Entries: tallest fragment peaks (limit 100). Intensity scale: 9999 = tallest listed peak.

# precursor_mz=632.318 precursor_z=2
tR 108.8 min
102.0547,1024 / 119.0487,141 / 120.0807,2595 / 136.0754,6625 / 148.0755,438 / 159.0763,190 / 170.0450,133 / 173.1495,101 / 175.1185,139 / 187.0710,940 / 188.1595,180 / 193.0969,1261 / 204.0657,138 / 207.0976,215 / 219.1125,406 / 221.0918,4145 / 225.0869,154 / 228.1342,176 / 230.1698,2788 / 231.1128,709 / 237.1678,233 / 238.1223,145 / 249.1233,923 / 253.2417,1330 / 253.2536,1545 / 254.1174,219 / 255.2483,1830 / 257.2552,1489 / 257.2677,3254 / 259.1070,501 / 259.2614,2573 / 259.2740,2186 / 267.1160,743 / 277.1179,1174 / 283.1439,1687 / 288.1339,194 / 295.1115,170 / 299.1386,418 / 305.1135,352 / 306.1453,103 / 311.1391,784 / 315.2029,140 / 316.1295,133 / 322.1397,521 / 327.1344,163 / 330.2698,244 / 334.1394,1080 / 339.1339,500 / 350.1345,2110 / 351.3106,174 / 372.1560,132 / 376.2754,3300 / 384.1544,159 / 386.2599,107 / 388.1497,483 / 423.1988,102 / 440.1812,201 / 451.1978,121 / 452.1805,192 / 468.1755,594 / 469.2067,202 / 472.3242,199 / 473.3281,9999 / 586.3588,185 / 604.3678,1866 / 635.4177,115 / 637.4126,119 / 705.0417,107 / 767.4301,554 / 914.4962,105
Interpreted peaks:
376.2754 y1
473.3281 y2
604.3678 y3
767.4301 y4
914.4962 y5
221.0918 b2
350.1345 b3
586.3588 y3-H2O
193.0969 a2
322.1397 a3
159.0763 int(GE-CO)
187.0710 int(GE)
249.1233 int(EF-CO)
259.1070 int(EF-H2O)
267.1160 int(YM-CO)
277.1179 int(EF)
283.1439 int(FY-CO)
295.1115 int(YM)
311.1391 int(FY)
316.1295 int(GEF-H2O)
334.1394 int(GEF)
440.1812 int(EFY)
102.0547 E immonium
120.0807 F immonium
136.0754 Y immonium
230.1698 whole tag
Putative IDs:
- YGEFYMPK(tmt), firm, 99%
Chemical formula: C58[13C]4H87N10[15N]O15S; Backbone bonds with an ion: 6 of 7; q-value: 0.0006; Protein match: Vitellogenin (MGAL_10B083961, A0A8B6F3S5); Protein positions: 2176-2183; Observed mass: 1262.621 Da

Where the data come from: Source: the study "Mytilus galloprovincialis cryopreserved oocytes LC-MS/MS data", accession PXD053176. Taxon: Mytilus galloprovincialis. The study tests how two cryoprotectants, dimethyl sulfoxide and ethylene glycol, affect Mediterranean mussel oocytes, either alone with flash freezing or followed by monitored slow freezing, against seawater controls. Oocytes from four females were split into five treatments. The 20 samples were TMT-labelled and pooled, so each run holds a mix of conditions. The peptides come from proteins digested with trypsin. Measurements were performed with LTQ Orbitrap Elite as the instrument.